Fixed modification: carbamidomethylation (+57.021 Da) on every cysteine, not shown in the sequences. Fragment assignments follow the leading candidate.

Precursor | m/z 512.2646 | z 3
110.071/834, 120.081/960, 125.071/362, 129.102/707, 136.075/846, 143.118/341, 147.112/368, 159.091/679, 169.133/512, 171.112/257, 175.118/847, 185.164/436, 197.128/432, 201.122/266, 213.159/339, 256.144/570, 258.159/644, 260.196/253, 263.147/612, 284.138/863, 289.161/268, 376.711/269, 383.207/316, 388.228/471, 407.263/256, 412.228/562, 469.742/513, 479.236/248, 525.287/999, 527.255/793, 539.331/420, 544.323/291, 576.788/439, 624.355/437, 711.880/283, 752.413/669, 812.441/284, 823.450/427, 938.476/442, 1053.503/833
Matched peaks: 525.29: y4; 284.14: internal PW; 175.12: y1; 110.07: imm. H; 1053.50: y10; 527.26: y10++; 159.09: imm. W; 752.41: y7; 263.15: y4++; 256.14: internal PW-CO; 412.23: y8++; 469.74: y9++; 169.13: a2; 388.23: y3; 938.48: y9; 576.79: y11++; 624.36: y5; 197.13: b2; 823.45: y8; 143.12: internal AV-CO; 383.21: b3; 376.71: y7++; 289.16: y2; 171.11: internal AV; 479.24: y13+++
Leading candidate: VPWVDDAGAVHVNR
Confidence: high, 99%
Mods: none
Chemical formula: C68H103N21O20
Monoisotopic mass: 1533.7688 Da
Error: +2.0 ppm
Intensity explained: 67%
Cleavages seen: 12 of 13
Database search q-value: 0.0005
Observed mass: 1533.772 Da
Residues whose order the peaks leave open: G8-A9

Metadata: Calculus prewashed and demineralised in EDTA or HCl; pellet extracted with GuHCl; soluble/insoluble fractions processed by 3 kDa ultrafiltration, acetone precipitation or SP3 beads; reduced, alkylated, trypsin digested, C18 zip-tip desalted; LC-MS/MS on Orbitrap Elite or Q Exactive. The sample: organism: Homo sapiens; material: ancient dental calculus; protein fraction: insoluble (GuHCl). Peptides were generated by digestion with trypsin.